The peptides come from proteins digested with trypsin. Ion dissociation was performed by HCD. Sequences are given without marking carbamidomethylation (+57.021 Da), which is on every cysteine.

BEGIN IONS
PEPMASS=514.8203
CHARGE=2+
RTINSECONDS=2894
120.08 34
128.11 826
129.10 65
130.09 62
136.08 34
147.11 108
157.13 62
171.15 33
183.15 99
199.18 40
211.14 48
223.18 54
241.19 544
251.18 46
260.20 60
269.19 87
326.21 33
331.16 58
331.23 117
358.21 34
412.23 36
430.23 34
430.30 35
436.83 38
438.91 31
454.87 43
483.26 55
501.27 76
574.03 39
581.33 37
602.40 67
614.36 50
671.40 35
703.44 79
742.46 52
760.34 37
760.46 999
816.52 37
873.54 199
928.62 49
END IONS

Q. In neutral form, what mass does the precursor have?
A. 1027.626 Da = 2 × (m/z − 1.00728).

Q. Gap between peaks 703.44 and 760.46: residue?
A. Gap 57.02: glycine (G), residue mass 57.02.

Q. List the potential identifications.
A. [Acetyl]-LIGTATVALK (confidence 99%)

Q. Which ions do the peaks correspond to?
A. a1 at 128.11 | y1-H2O at 129.10 | y1-NH3 at 130.09 | y1 at 147.11 | a2 at 241.19 | b2-H2O at 251.18 | y2 at 260.20 | b2 at 269.19 | b3 at 326.21 | int. GTAT at 331.16 | y3 at 331.23 | y4 at 430.30 | b6-H2O at 581.33 | y7 at 703.44 | y8-H2O at 742.46 | y8 at 760.46 | y9 at 873.54

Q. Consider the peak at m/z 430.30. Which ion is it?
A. m/z 430.30 is due to y4, that is, the last 4 residues (VALK), charge 1+.

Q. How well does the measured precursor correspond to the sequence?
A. The m/z should be 514.8211 in theory, so the error is -1.7 ppm.